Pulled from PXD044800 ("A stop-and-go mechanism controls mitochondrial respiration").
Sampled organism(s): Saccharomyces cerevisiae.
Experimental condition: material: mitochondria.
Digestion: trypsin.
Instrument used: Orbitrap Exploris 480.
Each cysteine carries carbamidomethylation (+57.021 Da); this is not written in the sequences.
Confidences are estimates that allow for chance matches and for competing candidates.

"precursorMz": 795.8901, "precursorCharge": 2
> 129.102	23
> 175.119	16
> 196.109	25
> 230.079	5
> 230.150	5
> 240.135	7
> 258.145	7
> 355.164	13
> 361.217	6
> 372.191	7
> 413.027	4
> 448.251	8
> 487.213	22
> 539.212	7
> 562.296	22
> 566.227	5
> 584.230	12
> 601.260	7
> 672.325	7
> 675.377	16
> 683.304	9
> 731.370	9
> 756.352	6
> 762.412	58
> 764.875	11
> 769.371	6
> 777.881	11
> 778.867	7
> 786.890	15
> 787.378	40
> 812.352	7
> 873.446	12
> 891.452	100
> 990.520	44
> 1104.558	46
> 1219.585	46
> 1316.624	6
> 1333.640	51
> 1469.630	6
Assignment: (+27.99)-TKNDNVESLNSSVR
Match probability: 85%
Calculated monoisotopic mass: 1589.7645 Da | Intensity explained: 83% | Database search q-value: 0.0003
Explained peaks: y1 (175.119), y3 (361.217), y4 (448.251), y5 (562.296), y6 (675.377), y7 (762.412), y8 (891.452), y9 (990.520), y10 (1104.558), y11 (1219.585), y12 (1333.640), y13++ (731.370), b2 (258.145), b3 (372.191), b4 (487.213), b5 (601.260), y8-H2O (873.446), y12-NH3 (1316.624), b2-H2O (240.135), b3-NH3 (355.164), b5-NH3 (584.230), b6-NH3 (683.304), b7-NH3 (812.352), a2 (230.150), precursor-H2O++ (786.890), precursor-NH3++ (787.378), ND internal (230.079)